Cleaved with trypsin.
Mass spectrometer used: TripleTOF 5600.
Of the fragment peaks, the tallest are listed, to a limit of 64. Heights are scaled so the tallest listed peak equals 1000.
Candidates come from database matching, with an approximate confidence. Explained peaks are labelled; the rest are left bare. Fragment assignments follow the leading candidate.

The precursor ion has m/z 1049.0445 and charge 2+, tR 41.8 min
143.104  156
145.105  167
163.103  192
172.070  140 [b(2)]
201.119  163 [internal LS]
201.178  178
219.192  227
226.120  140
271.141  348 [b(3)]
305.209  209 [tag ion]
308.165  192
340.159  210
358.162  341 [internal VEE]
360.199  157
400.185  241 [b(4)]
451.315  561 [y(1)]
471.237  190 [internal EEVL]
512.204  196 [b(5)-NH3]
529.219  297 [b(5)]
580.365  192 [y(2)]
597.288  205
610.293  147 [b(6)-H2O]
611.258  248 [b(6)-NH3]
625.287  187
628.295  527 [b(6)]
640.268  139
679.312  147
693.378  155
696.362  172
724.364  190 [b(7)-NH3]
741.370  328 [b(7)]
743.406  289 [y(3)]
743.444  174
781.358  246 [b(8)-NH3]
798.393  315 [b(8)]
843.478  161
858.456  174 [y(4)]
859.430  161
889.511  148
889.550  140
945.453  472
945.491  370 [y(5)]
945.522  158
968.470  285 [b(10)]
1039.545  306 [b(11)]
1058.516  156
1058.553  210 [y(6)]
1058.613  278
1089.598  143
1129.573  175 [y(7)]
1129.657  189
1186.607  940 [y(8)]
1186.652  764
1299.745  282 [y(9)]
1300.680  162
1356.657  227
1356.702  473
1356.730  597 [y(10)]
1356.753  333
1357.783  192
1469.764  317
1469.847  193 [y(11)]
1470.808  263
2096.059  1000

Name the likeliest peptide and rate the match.
* NGVEEVLGLGALSDYEK[+304.2054] 0.99

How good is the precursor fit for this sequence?
The expected m/z is 1049.0545, making the error -9.5 ppm.